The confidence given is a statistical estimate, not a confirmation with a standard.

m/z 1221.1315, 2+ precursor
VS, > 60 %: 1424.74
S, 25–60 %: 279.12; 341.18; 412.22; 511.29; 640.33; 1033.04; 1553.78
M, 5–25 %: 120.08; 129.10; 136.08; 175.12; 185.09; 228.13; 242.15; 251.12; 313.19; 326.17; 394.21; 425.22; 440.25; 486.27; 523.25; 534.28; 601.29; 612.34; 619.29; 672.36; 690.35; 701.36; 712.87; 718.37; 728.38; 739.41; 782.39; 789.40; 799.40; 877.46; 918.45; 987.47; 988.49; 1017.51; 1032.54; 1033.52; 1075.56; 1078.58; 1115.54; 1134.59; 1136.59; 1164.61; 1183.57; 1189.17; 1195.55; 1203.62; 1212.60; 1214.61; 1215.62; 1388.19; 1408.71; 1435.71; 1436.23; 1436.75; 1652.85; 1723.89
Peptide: FMVPSGVAVEPLVQGMAGFVYSR
Match probability: 0.99
Alternative assignments: none found
Elemental formula: C112H173N27O30S2; Matched intensity: 65%; Species: Nitratidesulfovibrio vulgaris
Peaks accounted for:
- y1, 175.12
- y3, 425.22
- y6, 728.38
- y7, 799.40
- y9, 987.47
- y10, 1115.54
- y11, 1214.61
- y13, 1424.74
- y13(2+), 712.87
- y14, 1553.78
- y15, 1652.85
- y16, 1723.89
- y20(2+), 1032.54
- b2, 279.12
- b6, 619.29
- b7, 718.37
- b8, 789.40
- b10, 1017.51
- y7-17, 782.39
- b14-18, 1436.75
- a2, 251.12
- internal-PS, 185.09
- internal-VQ, 228.13
- internal-VEP, 326.17
- internal-VPSG, 341.18
- internal-PSGVA, 412.22
- internal-PSGVAV, 511.29
- immonium F, 120.08
- immonium Y, 136.08
- y20(2+) M+1, 1033.04

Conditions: The study covers Nitratidesulfovibrio vulgaris str. Hildenborough and Methanococcus maripaludis S2. Recorded for this sample: material: whole cells; medium: CCMA medium, anaerobic, 37 °C; time: stationary phase. enzyme=trypsin. Acquisition: HCD on Orbitrap Exploris 480.